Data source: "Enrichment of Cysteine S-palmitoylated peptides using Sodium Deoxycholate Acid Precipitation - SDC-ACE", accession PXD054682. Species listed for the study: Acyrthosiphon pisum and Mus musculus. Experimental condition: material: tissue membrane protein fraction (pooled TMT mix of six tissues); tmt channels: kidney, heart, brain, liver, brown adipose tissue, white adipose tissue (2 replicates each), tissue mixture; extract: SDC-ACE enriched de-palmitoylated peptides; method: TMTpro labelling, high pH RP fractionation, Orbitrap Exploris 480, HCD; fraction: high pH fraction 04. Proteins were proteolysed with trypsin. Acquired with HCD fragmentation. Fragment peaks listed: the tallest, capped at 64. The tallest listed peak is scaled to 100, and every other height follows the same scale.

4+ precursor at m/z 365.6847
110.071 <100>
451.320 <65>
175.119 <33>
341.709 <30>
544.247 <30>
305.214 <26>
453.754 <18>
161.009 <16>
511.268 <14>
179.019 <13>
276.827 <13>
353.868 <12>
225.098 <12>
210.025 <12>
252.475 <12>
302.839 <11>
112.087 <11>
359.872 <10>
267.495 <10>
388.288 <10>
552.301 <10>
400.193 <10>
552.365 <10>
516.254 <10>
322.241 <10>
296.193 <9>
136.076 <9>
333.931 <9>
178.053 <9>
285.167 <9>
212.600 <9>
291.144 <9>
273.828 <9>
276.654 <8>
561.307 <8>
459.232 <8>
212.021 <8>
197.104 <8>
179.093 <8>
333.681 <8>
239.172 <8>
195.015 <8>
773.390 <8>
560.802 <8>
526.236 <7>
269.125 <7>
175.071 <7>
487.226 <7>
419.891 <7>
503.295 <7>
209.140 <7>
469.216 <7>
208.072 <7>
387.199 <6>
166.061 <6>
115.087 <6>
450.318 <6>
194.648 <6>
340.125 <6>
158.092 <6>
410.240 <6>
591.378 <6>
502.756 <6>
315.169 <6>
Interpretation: DSHVDSHLHTRR
Est. probability: 0.99
PTMs: none; Explained intensity: 39%; Backbone bonds with an ion: 8 of 11; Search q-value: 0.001; Source protein: Aminomethyltransferase, mitochondrial (Amt, Q8CFA2); Protein's organism: Mus musculus
Peaks accounted for:
110.07	imm H
112.09	imm R-NH3
158.09	y1-NH3
175.07	a2
175.12	y1
273.83	y6 3+
276.65	y4-NH3 2+
285.17	y4 2+
302.84	y7 3+
315.17	y10 4+
340.13	b3
341.71	y5 2+
410.24	y6 2+
419.89	y10 3+
453.75	y7 2+
502.76	y8-NH3 2+
511.27	y8 2+
552.30	y4-NH3
560.80	y9 2+
561.31	y9 2+ iso1